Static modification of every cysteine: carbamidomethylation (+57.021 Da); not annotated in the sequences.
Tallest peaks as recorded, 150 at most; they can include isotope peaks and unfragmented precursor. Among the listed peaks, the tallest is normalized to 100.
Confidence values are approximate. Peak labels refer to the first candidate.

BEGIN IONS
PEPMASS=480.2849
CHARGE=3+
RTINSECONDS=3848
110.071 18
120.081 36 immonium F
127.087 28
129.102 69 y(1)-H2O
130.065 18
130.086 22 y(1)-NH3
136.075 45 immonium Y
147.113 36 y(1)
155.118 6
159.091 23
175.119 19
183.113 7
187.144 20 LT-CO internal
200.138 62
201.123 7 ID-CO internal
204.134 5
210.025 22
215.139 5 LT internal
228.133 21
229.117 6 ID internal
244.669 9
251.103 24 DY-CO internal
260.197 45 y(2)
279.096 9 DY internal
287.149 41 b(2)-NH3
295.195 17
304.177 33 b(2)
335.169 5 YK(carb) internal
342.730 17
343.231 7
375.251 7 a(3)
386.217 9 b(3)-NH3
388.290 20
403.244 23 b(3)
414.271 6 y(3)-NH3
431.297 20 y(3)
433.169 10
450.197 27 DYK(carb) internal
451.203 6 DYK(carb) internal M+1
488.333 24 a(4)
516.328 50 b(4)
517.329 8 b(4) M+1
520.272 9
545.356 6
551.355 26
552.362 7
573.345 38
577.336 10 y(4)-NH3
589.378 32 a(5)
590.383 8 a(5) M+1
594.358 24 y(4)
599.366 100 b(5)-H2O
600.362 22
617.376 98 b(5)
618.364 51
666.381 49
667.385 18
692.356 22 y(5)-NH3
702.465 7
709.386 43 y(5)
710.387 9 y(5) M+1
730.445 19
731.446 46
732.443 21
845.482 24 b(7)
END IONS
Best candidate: FRVLTIDYK(carb)LK (0.90)
Mods: carbamylation on K9 | Chemical formula: C68H111N17O17 | Theoretical neutral mass: 1437.8344 Da | Mass error: -1.1 ppm | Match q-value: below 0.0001 | Stretches of unproven order: F1-R2

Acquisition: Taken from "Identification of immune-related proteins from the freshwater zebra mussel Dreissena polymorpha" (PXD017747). The sample material stems from Dreissena polymorpha. Digest: trypsin. MS instrument: Q Exactive HF.